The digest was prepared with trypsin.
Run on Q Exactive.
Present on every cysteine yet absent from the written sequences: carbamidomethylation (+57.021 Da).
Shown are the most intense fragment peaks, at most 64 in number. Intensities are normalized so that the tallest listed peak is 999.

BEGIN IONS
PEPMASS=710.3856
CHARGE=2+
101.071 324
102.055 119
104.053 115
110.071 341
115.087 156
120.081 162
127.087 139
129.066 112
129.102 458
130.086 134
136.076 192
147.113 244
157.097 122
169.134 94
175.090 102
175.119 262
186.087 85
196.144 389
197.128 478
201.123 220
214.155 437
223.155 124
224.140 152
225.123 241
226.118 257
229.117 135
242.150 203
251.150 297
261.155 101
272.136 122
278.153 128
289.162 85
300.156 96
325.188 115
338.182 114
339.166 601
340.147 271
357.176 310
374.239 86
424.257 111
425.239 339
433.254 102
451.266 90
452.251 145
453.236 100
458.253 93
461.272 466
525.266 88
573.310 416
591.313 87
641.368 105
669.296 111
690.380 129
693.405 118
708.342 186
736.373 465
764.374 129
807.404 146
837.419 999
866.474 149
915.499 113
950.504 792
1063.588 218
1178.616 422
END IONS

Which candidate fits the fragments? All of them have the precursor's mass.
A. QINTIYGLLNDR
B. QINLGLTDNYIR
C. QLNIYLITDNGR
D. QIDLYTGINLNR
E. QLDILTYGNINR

Candidate E. Matched fragment ions of the b and y series: 3 for A, 4 for B, 3 for C, 7 for D and 10 for E.

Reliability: 0.99
Interpreted peaks:
- 837.42: y(7)
- 950.50: y(8)
- 339.17: b(3)-H2O
- 736.37: y(6)
- 214.16: a(2)
- 1178.62: y(10)
- 573.31: y(5)
- 101.07: a(1)
- 357.18: b(3)
- 340.15: b(3)-NH3
- 175.12: y(1)
- 225.12: b(2)-NH3
- 201.12: int LD-CO
- 1063.59: y(9)
- 242.15: b(2)
- 136.08: Y immonium
- 224.14: b(2)-H2O
- 452.25: b(4)-H2O
- 229.12: int LD
- 272.14: y(2)-NH3
- 453.24: b(4)-NH3
- 289.16: y(2)